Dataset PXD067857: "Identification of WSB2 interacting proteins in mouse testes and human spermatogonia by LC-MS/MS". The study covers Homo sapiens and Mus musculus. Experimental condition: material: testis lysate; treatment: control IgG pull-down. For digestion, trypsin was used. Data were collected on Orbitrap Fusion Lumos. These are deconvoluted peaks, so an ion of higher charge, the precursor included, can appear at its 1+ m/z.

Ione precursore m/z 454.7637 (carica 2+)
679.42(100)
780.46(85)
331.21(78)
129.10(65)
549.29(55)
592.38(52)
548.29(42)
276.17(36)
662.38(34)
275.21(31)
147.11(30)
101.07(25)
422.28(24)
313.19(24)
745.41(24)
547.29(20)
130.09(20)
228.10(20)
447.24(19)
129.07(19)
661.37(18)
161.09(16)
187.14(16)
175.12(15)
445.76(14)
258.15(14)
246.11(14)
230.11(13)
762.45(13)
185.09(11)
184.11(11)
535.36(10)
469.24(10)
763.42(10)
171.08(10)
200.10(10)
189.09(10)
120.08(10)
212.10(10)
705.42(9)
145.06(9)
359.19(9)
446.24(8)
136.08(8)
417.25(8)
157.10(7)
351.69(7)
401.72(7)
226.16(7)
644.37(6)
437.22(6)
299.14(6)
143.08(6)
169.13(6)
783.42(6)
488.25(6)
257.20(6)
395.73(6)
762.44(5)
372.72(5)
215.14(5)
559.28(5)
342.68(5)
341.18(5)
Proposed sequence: GATSGLFKK, 99%
Chemical formula: C41H69N11O12 | Intensity explained: 64% | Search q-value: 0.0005 | Measured neutral mass: 907.513 Da | Residues the ladder does not order: G1-A2
Assignments:
101.07 a(2)+
120.08 imm F
129.07 b(2)+
129.10 y(1)-H2O+
130.09 y(1)-NH3+
145.06 internal-SG
147.11 y(1)+
161.09 internal-TS-CO
171.08 internal-TS-H2O
189.09 internal-TS
212.10 b(3)-H2O+
228.10 internal-TSG-H2O
230.11 b(3)+
246.11 internal-TSG
257.20 y(2)-H2O+
258.15 internal-SGL
275.21 y(2)+
276.17 internal-FK
299.14 b(4)-H2O+
331.21 y(6)-H2O++
359.19 internal-TSGL
417.25 y(8)-H2O++
422.28 y(3)+
445.76 precursor-H2O++
469.24 b(6)-H2O+
535.36 y(4)+
592.38 y(5)+
679.42 y(6)+
762.45 y(7)-H2O+
780.46 y(7)+